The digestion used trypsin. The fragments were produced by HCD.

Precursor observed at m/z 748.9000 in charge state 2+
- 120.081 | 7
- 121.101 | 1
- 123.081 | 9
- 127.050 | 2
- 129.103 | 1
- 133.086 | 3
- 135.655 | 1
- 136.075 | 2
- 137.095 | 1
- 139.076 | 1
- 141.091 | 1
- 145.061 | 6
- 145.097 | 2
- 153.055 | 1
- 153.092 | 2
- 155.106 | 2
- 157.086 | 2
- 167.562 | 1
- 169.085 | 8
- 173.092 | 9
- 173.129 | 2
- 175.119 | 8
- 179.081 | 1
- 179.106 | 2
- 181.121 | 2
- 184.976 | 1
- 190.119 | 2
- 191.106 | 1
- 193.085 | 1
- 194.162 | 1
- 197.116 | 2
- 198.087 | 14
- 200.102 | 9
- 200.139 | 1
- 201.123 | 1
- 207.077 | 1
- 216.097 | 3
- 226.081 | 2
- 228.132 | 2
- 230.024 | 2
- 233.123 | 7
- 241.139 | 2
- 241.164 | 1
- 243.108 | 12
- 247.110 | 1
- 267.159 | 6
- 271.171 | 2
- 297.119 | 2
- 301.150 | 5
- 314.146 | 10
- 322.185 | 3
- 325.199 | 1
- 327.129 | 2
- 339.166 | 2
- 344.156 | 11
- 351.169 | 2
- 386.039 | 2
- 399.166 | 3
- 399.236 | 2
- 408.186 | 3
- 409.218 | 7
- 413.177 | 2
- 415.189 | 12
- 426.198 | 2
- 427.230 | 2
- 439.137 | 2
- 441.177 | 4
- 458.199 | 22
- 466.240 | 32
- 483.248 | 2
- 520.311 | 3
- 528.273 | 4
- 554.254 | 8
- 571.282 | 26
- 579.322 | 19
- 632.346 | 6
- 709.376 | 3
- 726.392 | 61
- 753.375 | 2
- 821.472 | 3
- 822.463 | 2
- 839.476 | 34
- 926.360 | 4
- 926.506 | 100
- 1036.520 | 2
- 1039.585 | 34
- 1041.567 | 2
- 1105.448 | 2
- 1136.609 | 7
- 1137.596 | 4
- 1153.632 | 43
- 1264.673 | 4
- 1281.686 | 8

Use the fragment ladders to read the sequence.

Since the precursor at m/z 748.9000 has charge 2+, its neutral mass is 1495.785 Da.

y series, read from the C-terminus, beginning at water plus a proton (19.018):
y1 175.119: +156.101 = R
y2 322.185: +147.066 = F
y3 409.218: +87.033 = S
y4 466.240: +57.022 = G
y5 579.322: +113.082 = L/I
y6 726.392: +147.070 = F
y7 839.476: +113.084 = L/I
y8 926.506: +87.030 = S
y9 1039.585: +113.079 = L/I
y10 1153.632: +114.047 = N
y11 1281.686: +128.054 = Q
Step from the final y ion to the whole peptide (MH+): 215.11 = possibly N + T, or Q + S (order not shown)

From the N-terminus, the b series, with one proton (1.007) as its origin:
b? 145.061: +144.054 = possibly G + S (order not shown)
b? 216.097: +71.036 = A
b? 344.156: +128.059 = Q
b? 458.199: +114.043 = N
b? 571.282: +113.083 = L/I

Sequence with mass gaps: <144.054>AQNLSLFLGSFR. Leu and Ile weigh the same, so both are written L.

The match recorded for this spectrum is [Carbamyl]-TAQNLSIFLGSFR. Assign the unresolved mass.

144.054 Da is [Carbamyl]-T, whose residues add up to 144.053.
Its calculated mass is 1495.778 Da, and the precursor gives 1495.785.

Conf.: 99%
Peak annotations: y1 +R = 175.119 | y2 +F = 322.185 | y3 +S = 409.218 | y4 +G = 466.240 | y5 +L = 579.322 | y6 +F = 726.392 | y7 +I = 839.476 | y8 +S = 926.506 | y9 +L = 1039.585 | y10 +N = 1153.632 | y11 +Q = 1281.686 | b1 +[Carbamyl]-T = 145.061 | b2 +A = 216.097 | b3 +Q = 344.156 | b4 +N = 458.199 | b5 +L = 571.282 | y7-H2O = 821.472 | y10-NH3 = 1136.609 | y11-NH3 = 1264.673 | y11-H2O^2 = 632.346 | b2-H2O = 198.087 | b3-NH3 = 327.129 | b4-NH3 = 441.177 | b5-NH3 = 554.254 | LS-CO internal = 173.129 | AQ internal = 200.102 | NL-CO internal = 200.139 | LS internal = 201.123 | NL internal = 228.132 | QN internal = 243.108 | AQN internal = 314.146 | AQNL internal = 427.230 | F immonium = 120.081